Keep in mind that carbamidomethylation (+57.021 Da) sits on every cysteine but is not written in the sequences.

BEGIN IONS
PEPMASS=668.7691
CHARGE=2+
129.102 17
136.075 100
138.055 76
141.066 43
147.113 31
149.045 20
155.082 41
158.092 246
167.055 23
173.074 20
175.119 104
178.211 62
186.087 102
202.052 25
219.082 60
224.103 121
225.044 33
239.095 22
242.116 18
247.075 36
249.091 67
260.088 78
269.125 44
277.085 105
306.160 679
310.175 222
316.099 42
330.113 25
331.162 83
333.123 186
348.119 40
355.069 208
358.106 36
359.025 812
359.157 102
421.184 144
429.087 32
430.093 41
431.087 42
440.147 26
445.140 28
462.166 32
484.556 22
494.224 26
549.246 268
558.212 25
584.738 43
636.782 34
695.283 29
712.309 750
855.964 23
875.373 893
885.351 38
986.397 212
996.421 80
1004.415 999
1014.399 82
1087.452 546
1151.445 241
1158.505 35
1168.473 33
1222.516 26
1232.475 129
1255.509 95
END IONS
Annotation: y1 +R 175.12, y2 +M 306.16, y3 +D 421.18, y4 +Q 549.25, y5 +Y 712.31, y6 +Y 875.37, y7 +E 1004.42, y8 +M[Oxidation] 1151.45, b2 +NA 186.09, b3 +M[Oxidation] 333.12, b4 +E 462.17, y5-NH3 695.28, y7-H2O 986.40, y8-CH4SO 1087.45, b3-CH4SO 269.13, b3-NH3 316.10, b4-NH3 445.14, a2 158.09, internal-AM[Oxidation] 219.08, internal-DM 247.08, internal-M[Oxidation]E-CO 249.09, internal-M[Oxidation]E 277.09, internal-M[Oxidation]EY 440.15, immonium Y 136.08
Possible peptides:
1. NAM[Oxidation]EYYQDMR	0.99
Modified residues: oxidation on M3; Error: +1.0 ppm; Protein: Chromodomain-helicase-DNA-binding protein Mi-2 homolog isoform X1 (LOC113504594, A0A7E5WPT3); Species: Trichoplusia ni; Neutral mass: 1335.524 Da

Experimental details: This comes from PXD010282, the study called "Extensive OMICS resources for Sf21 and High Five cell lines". Organisms in this study: Spodoptera frugiperda and Trichoplusia ni. Conditions of this sample: strain: High Five; material: cells; extract: tryptic peptides, high pH reversed-phase prefractionated; method: MaxQuant Andromeda peak list, HCD FTMS. Digestion enzyme: trypsin. The peak lists were processed by MaxQuant, which moves fragments of known charge to their 1+ m/z.